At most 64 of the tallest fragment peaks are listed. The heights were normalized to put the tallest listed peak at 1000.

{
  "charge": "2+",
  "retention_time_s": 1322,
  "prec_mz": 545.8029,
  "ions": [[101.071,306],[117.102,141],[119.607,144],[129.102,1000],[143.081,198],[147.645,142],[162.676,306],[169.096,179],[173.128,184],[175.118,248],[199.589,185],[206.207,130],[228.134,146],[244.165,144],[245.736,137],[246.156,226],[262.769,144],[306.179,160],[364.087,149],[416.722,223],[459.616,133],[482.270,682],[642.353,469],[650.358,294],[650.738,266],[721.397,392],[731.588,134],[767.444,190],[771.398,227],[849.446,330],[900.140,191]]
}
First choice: AAVQAFKEAR [0.99]
Mods: none | Formula: C48H79N15O14 | Error: -1.7 ppm | Explained intensity: 28% | Cleavages seen: 6 of 9 | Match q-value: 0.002 | From protein: Serum response factor-binding protein 1 (SRFBP1, Q8NEF9) | Measured neutral mass: 1089.591 Da | Order not shown by the fragments: F6-E8
Annotated peaks:
m/z 101.07: Imm-Q
m/z 143.08: b2
m/z 175.12: y1
m/z 246.16: y2
m/z 416.72: y7-NH3²⁺
m/z 650.36: y5
m/z 721.40: y6
m/z 849.45: y7

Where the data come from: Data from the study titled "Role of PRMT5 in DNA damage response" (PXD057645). The biological material was derived from Homo sapiens. The study examines PRMT5, a symmetric arginine dimethyltransferase, and its interacting nuclear and mitochondrial proteins in human cells, and evaluates arginine methylation of these partners. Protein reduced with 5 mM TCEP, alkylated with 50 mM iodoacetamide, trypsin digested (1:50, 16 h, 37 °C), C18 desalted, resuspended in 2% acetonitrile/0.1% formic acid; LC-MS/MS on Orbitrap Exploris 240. Recorded for this sample: treatment: untreated. Digest: trypsin. For these measurements the instrument was Orbitrap Exploris 240 and fragmentation was done by HCD.